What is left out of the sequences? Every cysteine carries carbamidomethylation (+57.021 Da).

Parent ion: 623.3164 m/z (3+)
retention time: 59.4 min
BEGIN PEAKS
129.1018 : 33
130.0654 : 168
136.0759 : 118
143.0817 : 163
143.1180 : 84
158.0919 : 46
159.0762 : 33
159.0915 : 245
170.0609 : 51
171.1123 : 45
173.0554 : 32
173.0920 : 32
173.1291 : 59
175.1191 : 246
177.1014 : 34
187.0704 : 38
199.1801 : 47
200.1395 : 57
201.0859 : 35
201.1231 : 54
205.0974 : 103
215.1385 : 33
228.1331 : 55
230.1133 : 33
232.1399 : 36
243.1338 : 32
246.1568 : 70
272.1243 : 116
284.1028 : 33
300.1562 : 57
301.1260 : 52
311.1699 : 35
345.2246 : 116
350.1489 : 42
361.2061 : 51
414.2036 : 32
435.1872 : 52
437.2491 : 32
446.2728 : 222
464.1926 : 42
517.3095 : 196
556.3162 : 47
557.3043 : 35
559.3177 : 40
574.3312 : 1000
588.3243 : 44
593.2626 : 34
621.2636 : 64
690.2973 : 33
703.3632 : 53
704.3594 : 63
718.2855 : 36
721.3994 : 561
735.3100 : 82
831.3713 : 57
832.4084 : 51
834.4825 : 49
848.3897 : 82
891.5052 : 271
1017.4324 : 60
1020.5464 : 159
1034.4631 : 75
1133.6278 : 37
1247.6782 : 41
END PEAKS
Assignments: 175.1191 -> y1+ | 246.1568 -> y2+ | 345.2246 -> y3+ | 446.2728 -> y4+ | 517.3095 -> y5+ | 574.3312 -> y6+ | 721.3994 -> y7+ | 361.2061 -> y7++ | 834.4825 -> y8+ | 891.5052 -> y9+ | 1020.5464 -> y10+ | 1133.6278 -> y11+ | 1247.6782 -> y12+ | 143.0817 -> b2+ | 272.1243 -> b3+ | 435.1872 -> b4+ | 621.2636 -> b5+ | 735.3100 -> b6+ | 848.3897 -> b7+ | 1034.4631 -> b9+ | 158.0919 -> y1-NH3+ | 556.3162 -> y6-H2O+ | 557.3043 -> y6-NH3+ | 437.2491 -> y9-H2O++ | 718.2855 -> b6-NH3+ | 831.3713 -> b7-NH3+ | 1017.4324 -> b9-NH3+ | 143.1180 -> internal GL-CO | 159.0762 -> internal EG-CO | 171.1123 -> internal GL | 173.0920 -> internal AT | 173.1291 -> internal TV-CO | 177.1014 -> internal FG-CO | 187.0704 -> internal EG | 200.1395 -> internal NI-CO | 201.0859 -> internal AE | 201.1231 -> internal TV | 205.0974 -> internal FG | 215.1385 -> internal IE-CO | 228.1331 -> internal NI | 230.1133 -> internal GAT | 243.1338 -> internal IE | 300.1562 -> internal IEG | 350.1489 -> internal YW | 464.1926 -> internal YWN | 136.0759 -> imm(Y) | 159.0915 -> imm(W)
Interpretation: AAEYWNIEGLFGATVAR (99%)
Mods: none
Molecular formula: C86H126N22O25
Calculated monoisotopic mass: 1866.9264 Da
Species: Frankia alni
Stretches of unproven order: none

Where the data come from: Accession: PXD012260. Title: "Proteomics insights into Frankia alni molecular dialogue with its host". Organism(s): Frankia alni ACN14a. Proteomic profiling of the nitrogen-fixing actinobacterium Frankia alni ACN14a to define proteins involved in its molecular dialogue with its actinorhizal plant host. Sample details: strain: ACN14a. The sample was digested using trypsin. Data acquired on Q Exactive.